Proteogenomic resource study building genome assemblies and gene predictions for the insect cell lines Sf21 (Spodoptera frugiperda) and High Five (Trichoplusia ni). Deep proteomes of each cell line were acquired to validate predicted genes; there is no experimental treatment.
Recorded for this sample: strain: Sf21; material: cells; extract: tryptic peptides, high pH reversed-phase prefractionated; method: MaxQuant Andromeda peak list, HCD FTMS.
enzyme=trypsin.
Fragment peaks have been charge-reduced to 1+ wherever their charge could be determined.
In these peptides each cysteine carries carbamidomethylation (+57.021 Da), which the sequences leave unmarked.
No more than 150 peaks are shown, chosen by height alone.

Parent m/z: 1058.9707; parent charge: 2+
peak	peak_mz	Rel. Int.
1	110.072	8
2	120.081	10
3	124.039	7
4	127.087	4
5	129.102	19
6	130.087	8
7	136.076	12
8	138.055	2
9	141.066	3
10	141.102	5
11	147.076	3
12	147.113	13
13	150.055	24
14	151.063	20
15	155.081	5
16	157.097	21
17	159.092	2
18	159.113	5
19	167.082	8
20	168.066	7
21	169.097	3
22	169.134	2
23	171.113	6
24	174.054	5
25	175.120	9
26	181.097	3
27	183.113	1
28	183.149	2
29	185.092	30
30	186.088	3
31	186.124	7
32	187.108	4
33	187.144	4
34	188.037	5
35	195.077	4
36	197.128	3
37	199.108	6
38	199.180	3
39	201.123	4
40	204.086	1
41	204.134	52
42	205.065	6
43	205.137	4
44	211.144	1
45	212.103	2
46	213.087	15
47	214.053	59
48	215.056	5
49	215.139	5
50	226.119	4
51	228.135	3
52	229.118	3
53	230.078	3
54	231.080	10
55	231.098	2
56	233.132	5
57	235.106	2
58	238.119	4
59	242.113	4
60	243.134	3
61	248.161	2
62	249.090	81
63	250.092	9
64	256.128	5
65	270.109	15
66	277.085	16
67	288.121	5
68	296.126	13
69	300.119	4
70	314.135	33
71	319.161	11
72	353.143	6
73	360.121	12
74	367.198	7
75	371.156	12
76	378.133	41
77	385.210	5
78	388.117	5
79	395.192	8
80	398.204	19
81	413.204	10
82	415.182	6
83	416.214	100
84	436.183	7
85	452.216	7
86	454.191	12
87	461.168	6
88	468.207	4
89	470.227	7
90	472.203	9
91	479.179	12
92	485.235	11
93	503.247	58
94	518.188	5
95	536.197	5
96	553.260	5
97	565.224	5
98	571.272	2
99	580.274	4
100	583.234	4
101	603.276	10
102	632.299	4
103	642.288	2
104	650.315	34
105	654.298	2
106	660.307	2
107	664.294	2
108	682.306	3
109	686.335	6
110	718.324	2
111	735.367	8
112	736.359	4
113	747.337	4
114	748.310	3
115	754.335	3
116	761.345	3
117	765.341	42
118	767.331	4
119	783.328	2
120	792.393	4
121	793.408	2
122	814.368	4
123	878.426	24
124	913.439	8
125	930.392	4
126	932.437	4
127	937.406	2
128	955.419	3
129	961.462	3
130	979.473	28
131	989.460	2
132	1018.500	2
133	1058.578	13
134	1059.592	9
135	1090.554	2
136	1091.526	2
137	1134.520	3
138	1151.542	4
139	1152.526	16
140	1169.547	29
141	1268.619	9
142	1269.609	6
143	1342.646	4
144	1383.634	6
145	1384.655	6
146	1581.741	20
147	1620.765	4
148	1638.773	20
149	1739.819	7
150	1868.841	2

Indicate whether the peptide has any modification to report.
Yes; oxidation on M2 and oxidation to kynurenine on W10.

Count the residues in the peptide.
19 residues in total.

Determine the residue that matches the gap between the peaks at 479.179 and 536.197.
A difference of 57.018 is observed; it matches glycine (G), residue mass 57.021.

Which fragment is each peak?
147.113 is y(1) +K, 204.134 is y(2) +G, 319.161 is y(3) +D, 416.214 is y(4) +P, 503.247 is y(5) +S, 650.315 is y(6) +F, 765.341 is y(7) +D, 878.426 is y(8) +L, 979.473 is y(9) +T, 1169.547 is y(10) +W[Trp->Kynurenin], 1268.619 is y(11) +V, 1383.634 is y(12) +D, 1581.741 is y(14) +PT, 1638.773 is y(15) +G, 1739.819 is y(16) +T, 1868.841 is y(17) +E, 249.090 is b(2) +TM[Oxidation], 378.133 is b(3) +E, 479.179 is b(4) +T, 536.197 is b(5) +G, 129.102 is y(1)-H2O, 130.087 is y(1)-NH3, 186.124 is y(2)-H2O, 187.108 is y(2)-NH3, 398.204 is y(4)-H2O, 485.235 is y(5)-H2O, 632.299 is y(6)-H2O, 747.337 is y(7)-H2O, 748.310 is y(7)-NH3, 961.462 is y(9)-H2O, 1151.542 is y(10)-H2O, 1152.526 is y(10)-NH3, 1620.765 is y(15)-H2O, 185.092 is b(2)-CH4SO, 231.080 is b(2)-H2O, 314.135 is b(3)-CH4SO, 360.121 is b(3)-H2O, 415.182 is b(4)-CH4SO, 461.168 is b(4)-H2O, 472.203 is b(5)-CH4SO, 518.188 is b(5)-H2O, 930.392 is b(9)-H2O, 127.087 is internal GP-CO, 155.081 is internal GP, 171.113 is internal PT-CO, 181.097 is internal PT-H2O, 187.144 is internal TL-CO, 197.128 is internal TL-H2O, 199.108 is internal PT, 201.123 is internal LD-CO, 213.087 is internal PD, 215.139 is internal TL, 229.118 is internal LD, 231.098 is internal ET, 235.106 is internal FS, 238.119 is internal TGP-H2O, 256.128 is internal TGP, 270.109 is internal PDG, 277.085 is internal M[Oxidation]E, 288.121 is internal ETG, 300.119 is internal SPD, 371.156 is internal GPTD, 413.204 is internal PTDV, 603.276 is internal PTDVW[Trp->Kynurenin], 120.081 is Imm-F, 159.092 is Imm-W, 205.137 is y(2) iso1, 250.092 is b(2) iso1, 1269.609 is y(11) iso1, 1384.655 is y(12) iso1

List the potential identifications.
TM[Oxidation]ETGPTDVW[Trp->Kynurenin]TLDFSPDGK
Assignment confidence: 0.90